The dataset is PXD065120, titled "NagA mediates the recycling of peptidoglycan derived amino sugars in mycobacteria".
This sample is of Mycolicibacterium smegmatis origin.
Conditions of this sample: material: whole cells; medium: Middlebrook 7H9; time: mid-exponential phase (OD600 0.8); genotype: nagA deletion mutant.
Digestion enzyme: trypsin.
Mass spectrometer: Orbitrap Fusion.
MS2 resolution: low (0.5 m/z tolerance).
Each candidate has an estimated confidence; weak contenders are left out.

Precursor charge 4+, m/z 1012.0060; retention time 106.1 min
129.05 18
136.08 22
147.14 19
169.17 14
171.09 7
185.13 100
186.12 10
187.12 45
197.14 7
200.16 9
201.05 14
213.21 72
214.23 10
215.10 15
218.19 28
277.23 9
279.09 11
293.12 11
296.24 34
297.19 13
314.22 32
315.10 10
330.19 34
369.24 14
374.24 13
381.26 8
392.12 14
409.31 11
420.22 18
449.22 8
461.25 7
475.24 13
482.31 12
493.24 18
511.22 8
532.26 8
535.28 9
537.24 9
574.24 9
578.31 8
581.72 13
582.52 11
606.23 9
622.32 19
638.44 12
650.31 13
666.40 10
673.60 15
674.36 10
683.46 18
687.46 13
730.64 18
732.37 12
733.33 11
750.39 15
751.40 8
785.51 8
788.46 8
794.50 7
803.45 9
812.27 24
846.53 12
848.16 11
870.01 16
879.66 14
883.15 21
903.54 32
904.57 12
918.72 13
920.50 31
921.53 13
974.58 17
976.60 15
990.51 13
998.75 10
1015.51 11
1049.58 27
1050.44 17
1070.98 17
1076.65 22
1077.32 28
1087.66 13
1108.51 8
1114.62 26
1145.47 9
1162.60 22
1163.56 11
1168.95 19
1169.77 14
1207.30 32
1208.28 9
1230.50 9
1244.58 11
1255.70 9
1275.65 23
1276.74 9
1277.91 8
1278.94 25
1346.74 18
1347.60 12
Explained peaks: imm. Y at 136.08, y1 at 147.14, a2 at 185.13, y2-H2O at 200.16, b2 at 213.21, y2 at 218.19, b3-H2O at 296.24, b3 at 314.22, b4-H2O at 409.31, y4 at 420.22, y5 at 535.28, y6 at 622.32, y7-H2O or y21³⁺ at 732.37, y7 at 750.39, y7 13C at 751.40, y23³⁺ at 794.50, y17²⁺ at 883.15, y9 at 920.50, y9 13C at 921.53, a9 or y28³⁺ at 976.60, y10 at 1049.58, y10 13C at 1050.44, y11 at 1162.60, y11 13C at 1163.56, y34³⁺ at 1207.30, y12 at 1275.65, y12 13C at 1276.74, y13 at 1346.74, y13 13C at 1347.60
Top candidate: LVTIDYLGEDTTSKEDADNTVAAYLALLEGLKSDSDAK
Probability correct: 0.99
Other possibilities: none close
Modified residues: none
Backbone bonds with an ion: 16 of 37
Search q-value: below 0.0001
From protein: proline dehydrogenase (MSMEI_4989, I7FRM7)
Organism: Mycolicibacterium smegmatis
Precursor neutral mass: 4043.995 Da
Residues the ladder does not order: L1-V2, D5-E15, D16-V21, A22-L25, G30-L31, S35-D36